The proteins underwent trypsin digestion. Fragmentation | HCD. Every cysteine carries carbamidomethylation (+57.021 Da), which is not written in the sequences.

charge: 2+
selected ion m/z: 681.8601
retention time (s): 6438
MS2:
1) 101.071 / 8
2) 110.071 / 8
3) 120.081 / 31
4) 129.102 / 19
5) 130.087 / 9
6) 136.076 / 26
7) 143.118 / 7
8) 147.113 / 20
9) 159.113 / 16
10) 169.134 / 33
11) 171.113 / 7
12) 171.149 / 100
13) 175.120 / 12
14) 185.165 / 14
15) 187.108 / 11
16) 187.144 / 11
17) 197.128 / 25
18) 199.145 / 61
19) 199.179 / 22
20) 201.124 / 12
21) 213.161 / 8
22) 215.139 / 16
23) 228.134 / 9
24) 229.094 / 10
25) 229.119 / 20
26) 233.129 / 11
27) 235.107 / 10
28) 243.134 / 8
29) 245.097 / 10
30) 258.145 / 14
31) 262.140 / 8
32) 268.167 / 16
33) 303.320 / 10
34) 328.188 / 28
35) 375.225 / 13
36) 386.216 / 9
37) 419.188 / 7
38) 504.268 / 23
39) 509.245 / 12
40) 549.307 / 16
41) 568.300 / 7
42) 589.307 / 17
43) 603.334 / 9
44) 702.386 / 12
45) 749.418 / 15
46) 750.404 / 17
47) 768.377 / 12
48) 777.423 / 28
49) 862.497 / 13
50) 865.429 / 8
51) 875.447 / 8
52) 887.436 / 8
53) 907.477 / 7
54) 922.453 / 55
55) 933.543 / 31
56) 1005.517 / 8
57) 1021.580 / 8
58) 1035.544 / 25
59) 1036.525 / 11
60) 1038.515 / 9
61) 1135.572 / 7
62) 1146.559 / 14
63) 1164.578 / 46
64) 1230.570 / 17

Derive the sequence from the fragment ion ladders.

The precursor has m/z 681.8601 and charge 2+, which gives a neutral mass of 1361.706 Da.

y ladder (C-terminus first), start = water + proton (19.018):
y1 147.113: +128.095 = K
y2 262.140: +115.027 = D
y3 375.225: +113.085 = L/I
y4 504.268: +129.043 = E
y5 603.334: +99.066 = V
y6 750.404: +147.070 = F
y7 865.429: +115.025 = D
y8 922.453: +57.024 = G
y9 1035.544: +113.091 = L/I
y10 1164.578: +129.034 = E
MH+ - last y ion: 198.13 = maybe V + V

b fragments, read from the N-terminus, starting with one proton (1.007):
b2 199.145: +198.138 = maybe V + V
b3 328.188: +129.043 = E

Partial sequence: [198.138]ELGDFVELDK. L stands for leucine or isoleucine, which have the same mass.

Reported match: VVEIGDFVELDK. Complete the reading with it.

The gap of 198.138 is VV, calculated 198.137.
Peptide mass: 1361.708 Da (calculated).

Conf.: 0.99
Interpreted peaks: imm(F) (120.081), y1-H2O (129.102), y1-NH3 (130.087), IG-CO internal (143.118), y1 (147.113), IG internal (171.113), a2 (171.149), b2 (199.145), VE-CO internal (201.124), EI-CO internal (215.139), VE internal (229.119), EI internal (243.134), y2 (262.140), b3 (328.188), y3 (375.225), y4 (504.268), y5 (603.334), y6 (750.404), y7 (865.429), y8 (922.453), y9 (1035.544), y10-H2O (1146.559), y10 (1164.578)